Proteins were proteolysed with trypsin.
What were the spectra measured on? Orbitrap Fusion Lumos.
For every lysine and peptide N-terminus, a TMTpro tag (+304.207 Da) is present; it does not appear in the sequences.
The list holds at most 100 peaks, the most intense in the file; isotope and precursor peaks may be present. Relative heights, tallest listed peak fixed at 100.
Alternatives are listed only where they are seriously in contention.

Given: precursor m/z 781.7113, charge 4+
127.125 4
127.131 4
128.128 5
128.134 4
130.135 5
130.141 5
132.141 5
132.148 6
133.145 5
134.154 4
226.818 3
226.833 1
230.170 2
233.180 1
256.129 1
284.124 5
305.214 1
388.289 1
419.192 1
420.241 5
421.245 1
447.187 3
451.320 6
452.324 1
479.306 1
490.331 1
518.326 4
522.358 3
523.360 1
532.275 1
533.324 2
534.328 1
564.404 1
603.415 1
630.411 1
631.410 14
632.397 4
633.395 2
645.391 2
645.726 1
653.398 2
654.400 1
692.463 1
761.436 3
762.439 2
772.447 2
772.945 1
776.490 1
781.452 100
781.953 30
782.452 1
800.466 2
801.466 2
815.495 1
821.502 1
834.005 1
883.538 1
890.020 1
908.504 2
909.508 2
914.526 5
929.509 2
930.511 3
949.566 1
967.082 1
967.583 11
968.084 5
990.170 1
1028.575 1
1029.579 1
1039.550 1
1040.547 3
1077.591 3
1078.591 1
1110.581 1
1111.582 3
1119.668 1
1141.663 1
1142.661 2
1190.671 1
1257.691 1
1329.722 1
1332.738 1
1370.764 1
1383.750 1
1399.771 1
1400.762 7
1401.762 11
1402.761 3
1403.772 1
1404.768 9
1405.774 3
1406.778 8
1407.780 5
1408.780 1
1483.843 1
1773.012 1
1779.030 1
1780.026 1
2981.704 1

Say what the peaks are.
451.320 = y1 +K; 564.404 = y2 +L; 692.463 = y3 +Q; 821.502 = y4 +E; 949.566 = y5 +Q; 1119.668 = y7 +GI; 776.490 = y8^2+ +K; 834.005 = y9^2+ +D; 883.538 = y10^2+ +V; 967.583 = y12^2+ +PA; 645.391 = y12^3+; 518.326 = b3 +GGV; 631.410 = b4 +I; 914.526 = b7 +PGE; 1077.591 = b8 +Y; 1190.671 = b9 +I; 490.331 = a3; 603.415 = a4; 284.124 = PGE internal; 447.187 = PGEY internal; 815.495 = PAVDK internal; 305.214 = whole tag; 127.125 = reporter; 127.131 = reporter; 128.128 = reporter; 128.134 = reporter; 130.135 = reporter; 130.141 = reporter; 132.141 = reporter; 132.148 = reporter; 133.145 = reporter; 134.154 = reporter; 452.324 = y1 M+1; 645.726 = y12^3+ M+1; 968.084 = y12^2+ M+1; 1078.591 = b8 M+1

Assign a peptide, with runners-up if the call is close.
GGVIPGEYIPAVDKGIQEQLK (confident, 99%)